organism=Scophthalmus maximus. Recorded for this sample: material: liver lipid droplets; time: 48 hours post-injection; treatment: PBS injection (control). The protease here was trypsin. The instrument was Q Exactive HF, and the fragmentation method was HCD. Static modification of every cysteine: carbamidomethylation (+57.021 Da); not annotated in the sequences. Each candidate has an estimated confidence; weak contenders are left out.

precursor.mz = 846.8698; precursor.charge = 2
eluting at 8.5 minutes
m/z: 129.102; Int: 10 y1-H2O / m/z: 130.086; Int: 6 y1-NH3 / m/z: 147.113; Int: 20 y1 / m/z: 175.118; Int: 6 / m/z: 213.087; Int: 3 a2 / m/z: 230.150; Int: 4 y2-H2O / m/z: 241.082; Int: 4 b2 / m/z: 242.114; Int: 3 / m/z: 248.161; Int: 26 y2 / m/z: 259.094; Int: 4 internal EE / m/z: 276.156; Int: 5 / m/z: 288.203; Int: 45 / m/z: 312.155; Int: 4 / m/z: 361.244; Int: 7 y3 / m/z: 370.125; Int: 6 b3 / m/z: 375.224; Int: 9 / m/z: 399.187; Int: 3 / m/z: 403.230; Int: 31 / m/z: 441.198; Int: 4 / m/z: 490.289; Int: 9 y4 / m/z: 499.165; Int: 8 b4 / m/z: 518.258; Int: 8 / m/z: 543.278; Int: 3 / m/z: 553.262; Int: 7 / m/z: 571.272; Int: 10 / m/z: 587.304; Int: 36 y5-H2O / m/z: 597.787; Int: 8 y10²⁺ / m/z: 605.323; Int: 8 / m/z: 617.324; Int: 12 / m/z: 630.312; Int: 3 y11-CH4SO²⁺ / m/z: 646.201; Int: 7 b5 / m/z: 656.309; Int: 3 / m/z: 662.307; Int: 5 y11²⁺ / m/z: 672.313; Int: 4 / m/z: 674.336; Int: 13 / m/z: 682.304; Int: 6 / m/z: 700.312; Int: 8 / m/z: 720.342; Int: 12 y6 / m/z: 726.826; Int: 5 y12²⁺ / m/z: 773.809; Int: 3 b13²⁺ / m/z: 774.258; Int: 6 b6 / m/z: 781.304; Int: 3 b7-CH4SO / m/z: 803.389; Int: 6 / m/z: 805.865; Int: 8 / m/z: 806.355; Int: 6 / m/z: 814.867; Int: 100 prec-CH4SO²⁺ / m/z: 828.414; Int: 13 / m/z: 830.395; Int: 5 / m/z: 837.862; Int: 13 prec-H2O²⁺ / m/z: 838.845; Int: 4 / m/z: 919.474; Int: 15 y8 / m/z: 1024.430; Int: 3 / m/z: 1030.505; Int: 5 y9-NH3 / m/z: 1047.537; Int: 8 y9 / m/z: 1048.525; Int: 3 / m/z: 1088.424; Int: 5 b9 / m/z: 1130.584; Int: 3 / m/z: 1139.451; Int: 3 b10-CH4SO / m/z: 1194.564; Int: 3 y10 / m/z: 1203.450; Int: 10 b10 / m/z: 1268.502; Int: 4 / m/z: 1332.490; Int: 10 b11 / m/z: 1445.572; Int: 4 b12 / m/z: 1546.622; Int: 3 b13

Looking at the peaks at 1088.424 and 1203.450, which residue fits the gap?
Spacing 115.026 -> aspartate (D), residue mass 115.027.

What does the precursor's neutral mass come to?
1691.725 Da, which is the difference m/z − 1.00728 multiplied by 2.

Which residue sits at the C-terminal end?
That is lysine (K).

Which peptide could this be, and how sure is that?
[Gln->pyro-Glu]-QEEEM[Oxidation]QAKDDELTK, high

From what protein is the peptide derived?
Myosin-9 (LOC118288546, A0A8D3C8L3), residues 861 to 874 (other genes whose proteins hold it: 1).